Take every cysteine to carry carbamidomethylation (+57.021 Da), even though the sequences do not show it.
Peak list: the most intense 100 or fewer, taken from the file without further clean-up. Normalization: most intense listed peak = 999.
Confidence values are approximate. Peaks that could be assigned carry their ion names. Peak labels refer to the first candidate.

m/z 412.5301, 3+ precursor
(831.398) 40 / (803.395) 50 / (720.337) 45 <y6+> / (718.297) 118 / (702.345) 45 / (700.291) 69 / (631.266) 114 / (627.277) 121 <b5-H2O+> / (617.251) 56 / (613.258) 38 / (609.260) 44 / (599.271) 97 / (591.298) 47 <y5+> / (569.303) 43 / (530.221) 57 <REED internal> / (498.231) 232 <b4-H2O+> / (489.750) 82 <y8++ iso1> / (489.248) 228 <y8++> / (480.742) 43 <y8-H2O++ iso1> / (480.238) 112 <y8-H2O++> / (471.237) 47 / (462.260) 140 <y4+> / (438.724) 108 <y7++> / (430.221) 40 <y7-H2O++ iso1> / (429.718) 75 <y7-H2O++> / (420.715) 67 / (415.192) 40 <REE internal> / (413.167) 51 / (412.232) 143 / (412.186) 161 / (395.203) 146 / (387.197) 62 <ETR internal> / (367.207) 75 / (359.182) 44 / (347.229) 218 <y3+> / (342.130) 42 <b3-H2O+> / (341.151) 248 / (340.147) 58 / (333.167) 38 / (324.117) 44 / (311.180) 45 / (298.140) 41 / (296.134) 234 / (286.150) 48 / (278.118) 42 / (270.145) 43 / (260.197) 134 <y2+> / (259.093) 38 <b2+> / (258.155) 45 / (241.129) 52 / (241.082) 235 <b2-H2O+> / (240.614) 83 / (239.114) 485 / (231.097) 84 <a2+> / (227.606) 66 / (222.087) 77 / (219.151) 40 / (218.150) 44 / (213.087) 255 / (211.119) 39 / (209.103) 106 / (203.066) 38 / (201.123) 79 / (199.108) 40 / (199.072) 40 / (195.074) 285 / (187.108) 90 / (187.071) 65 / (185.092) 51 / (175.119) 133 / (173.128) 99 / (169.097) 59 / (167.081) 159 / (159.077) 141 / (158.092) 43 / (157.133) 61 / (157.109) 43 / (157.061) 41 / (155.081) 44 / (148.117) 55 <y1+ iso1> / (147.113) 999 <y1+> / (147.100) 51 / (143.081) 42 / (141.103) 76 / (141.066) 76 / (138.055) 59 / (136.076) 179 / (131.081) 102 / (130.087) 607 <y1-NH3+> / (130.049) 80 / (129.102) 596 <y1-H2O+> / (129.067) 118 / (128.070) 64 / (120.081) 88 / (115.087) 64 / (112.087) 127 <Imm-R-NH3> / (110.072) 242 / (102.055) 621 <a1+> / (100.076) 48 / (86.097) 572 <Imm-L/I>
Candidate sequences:
- EETREEDSIK: 0.99
PTMs: none | Chemical formula: C49H82N14O23 | Explained intensity: 47% | Protein match: Endoplasmin homolog (enpl-1, Q22235) | Organism: Caenorhabditis elegans | Observed mass: 1234.568 Da | Order not shown by the fragments: none

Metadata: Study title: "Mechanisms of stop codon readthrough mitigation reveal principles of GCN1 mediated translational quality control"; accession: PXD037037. Species listed for the study: Caenorhabditis elegans and Homo sapiens. The proteins had been digested by trypsin. Fragmentation by HCD; spectra measured on Q Exactive HF.